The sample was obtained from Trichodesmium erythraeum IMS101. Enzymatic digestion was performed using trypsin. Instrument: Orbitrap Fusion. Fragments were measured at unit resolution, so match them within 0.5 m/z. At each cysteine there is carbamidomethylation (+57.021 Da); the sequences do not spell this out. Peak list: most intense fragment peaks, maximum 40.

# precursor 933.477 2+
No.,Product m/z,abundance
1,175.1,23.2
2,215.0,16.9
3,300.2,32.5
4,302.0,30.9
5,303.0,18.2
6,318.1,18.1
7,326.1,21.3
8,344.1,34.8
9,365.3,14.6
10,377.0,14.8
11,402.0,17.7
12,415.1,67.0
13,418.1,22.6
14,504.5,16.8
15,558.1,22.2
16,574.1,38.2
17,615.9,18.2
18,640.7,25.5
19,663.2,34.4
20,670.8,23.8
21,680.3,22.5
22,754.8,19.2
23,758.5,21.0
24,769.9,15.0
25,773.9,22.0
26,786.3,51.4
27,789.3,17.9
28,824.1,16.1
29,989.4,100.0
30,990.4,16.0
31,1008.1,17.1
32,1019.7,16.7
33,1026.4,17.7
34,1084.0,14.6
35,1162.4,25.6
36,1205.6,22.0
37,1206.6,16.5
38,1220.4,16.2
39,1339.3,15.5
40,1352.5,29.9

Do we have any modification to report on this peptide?
No modifications to list.

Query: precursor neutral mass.
1864.939 Da, where the mass equals 2 times (m/z − 1.00728).

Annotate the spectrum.
175.1: y1+ +R
377.0: y3+ +SD
680.3: y6+ +GVF
989.4: y9+ +PVL
1205.6: y11+ +TD
1352.5: y12+ +F
300.2: b2+ +LW
415.1: b3+ +D
663.2: y6-NH3+
990.4: y9+ iso1
1206.6: y11+ iso1

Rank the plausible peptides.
{"LWDVFTDPVLGVFSDR": "99%"}

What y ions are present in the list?
y1, y3, y6, y9, y11 and y12.

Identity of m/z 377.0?
The signal at m/z 377.0 corresponds to y3+, namely the last 3 residues (SDR), charge 1+.

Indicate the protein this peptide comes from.
Sodium:galactoside symporter family protein (Tery_2105, Q113I3), residues 53 to 68.

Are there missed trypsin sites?
No missed cleavages.